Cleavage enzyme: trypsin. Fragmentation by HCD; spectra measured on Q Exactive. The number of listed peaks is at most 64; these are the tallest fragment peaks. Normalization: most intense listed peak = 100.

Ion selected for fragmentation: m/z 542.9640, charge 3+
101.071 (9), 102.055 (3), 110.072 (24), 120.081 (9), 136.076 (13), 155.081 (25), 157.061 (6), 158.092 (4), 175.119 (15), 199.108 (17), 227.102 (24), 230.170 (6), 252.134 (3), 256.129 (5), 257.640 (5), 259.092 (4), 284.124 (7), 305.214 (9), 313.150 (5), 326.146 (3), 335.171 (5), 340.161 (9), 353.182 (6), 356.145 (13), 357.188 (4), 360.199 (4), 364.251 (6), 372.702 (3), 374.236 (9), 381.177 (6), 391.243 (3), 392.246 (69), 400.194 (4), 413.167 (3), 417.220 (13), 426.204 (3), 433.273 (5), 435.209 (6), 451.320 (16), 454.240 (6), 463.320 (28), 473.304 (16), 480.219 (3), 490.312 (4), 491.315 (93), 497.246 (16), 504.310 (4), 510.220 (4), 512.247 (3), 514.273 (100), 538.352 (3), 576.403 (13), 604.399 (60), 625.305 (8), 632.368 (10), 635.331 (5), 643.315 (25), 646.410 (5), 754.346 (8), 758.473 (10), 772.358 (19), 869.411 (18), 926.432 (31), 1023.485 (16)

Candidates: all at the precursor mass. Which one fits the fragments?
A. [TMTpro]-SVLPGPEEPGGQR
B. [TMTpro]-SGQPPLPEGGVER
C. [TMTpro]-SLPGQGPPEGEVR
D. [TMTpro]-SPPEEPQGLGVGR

Choice A, [TMTpro]-SVLPGPEEPGGQR.

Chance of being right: 0.99
Peak assignments: 514.273 y5, 491.315 b2, 392.246 b1, 604.399 b3, 926.432 y9, 463.320 a2, 155.081 int(PG), 643.315 y6, 227.102 int(PE), 772.358 y7, 869.411 y8, 199.108 int(PE-CO), 497.246 y5-NH3, 473.304 b2-H2O, 1023.485 y10, 175.119 y1, 356.145 int(PEE), 417.220 y4, 576.403 a3, 758.473 b5, 340.161 int(PGGQ), 101.071 imm(Q), 305.214 tag ion, 754.346 y7-H2O, 625.305 y6-H2O, 284.124 int(GPE), 435.209 y8^2, 364.251 a1, 381.177 int(PGPE), 257.640 y5^2, 158.092 y1-NH3, 400.194 y4-NH3, 510.220 int(PGPEE), 360.199 y3, 259.092 int(EE), 512.247 y10^2, 102.055 imm(E), 426.204 y8-H2O^2, 252.134 int(PGP), 413.167 int(GPEE)